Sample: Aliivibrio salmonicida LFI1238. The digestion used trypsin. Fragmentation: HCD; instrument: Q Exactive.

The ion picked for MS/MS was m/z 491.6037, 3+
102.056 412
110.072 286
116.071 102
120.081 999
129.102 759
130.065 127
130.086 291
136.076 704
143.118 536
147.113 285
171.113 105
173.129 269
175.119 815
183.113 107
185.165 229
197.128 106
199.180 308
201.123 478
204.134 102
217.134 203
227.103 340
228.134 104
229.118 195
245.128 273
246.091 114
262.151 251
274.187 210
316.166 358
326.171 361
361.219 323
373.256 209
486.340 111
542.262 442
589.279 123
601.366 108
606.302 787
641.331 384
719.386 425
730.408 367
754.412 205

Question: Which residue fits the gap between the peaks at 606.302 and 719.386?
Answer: With a residue mass of 113.084, leucine or isoleucine (L/I) matches the gap of 113.084.

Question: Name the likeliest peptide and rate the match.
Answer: PFAPEVLLNMVSR
Match confidence: very high, 99%

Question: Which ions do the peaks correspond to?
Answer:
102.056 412 Imm-E
110.072 286 ?
116.071 102 ?
120.081 999 Imm-F
129.102 759 ?
130.065 127 ?
130.086 291 ?
136.076 704 ?
143.118 536 ?
147.113 285 ?
171.113 105 ?
173.129 269 ?
175.119 815 y_1
183.113 107 ?
185.165 229 ?
197.128 106 ?
199.180 308 ?
201.123 478 internal EV-CO
204.134 102 ?
217.134 203 a_2
227.103 340 internal PE
228.134 104 internal LN
229.118 195 internal EV
245.128 273 b_2
246.091 114 internal NM
262.151 251 y_2
274.187 210 ?
316.166 358 b_3
326.171 361 internal PEV
361.219 323 y_3
373.256 209 ?
486.340 111 ?
542.262 442 b_5
589.279 123 y_5-NH3
601.366 108 ?
606.302 787 y_5
641.331 384 b_6
719.386 425 y_6
730.408 367 ?
754.412 205 b_7

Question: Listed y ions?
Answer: y1, y2, y3, y5 and y6.